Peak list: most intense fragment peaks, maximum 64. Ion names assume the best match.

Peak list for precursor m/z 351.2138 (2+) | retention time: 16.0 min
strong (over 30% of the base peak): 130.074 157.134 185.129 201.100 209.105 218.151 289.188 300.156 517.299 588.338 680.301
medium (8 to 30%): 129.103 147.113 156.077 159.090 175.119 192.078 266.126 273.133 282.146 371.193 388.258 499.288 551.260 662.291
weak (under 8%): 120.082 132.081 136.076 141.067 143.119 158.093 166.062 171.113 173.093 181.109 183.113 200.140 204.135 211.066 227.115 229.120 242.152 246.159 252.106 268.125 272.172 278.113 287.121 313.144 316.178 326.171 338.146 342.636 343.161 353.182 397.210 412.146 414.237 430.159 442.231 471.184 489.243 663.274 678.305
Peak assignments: 147.113 -> y1, 218.151 -> y2, 289.188 -> y3, 388.258 -> y4, 517.299 -> y5, 588.338 -> y6, 185.129 -> b2, 129.103 -> y1-H2O, 200.140 -> y2-H2O, 499.288 -> y5-H2O, 157.134 -> a2, 242.152 -> internal VAA, 282.146 -> internal AEV-H2O, 300.156 -> internal AEV, 371.193 -> internal AEVA
Putative peptide: LAEVAAK (99%)
Formula: C31H56N8O10; Explained intensity: 50%; Cleavages seen: 6 of 6; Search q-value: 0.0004; Protein match: Polyribonucleotide nucleotidyltransferase (pnp, Q57A96); Organism: Brucella abortus; Precursor neutral mass: 700.413 Da; Order not shown by the fragments: none

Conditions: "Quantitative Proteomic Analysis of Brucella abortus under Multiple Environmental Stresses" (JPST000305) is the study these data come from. Taxonomy: Brucella abortus. Brucella abortus was exposed for 3 h to seven single stresses (serum, nutrient starvation, acid/heat/salt/osmotic, peroxide/nitric oxide, oxygen deficiency, iron limitation, polymyxin B) and a combined multi-stress, then compared with a control grown in tryptic soy broth. Label-free proteomics quantified the proteome changes, with two biological and two technical replicates per condition. Recorded for this sample: strain: 104-M; material: cells. Digestion was done with trypsin. Spectra from Q Exactive.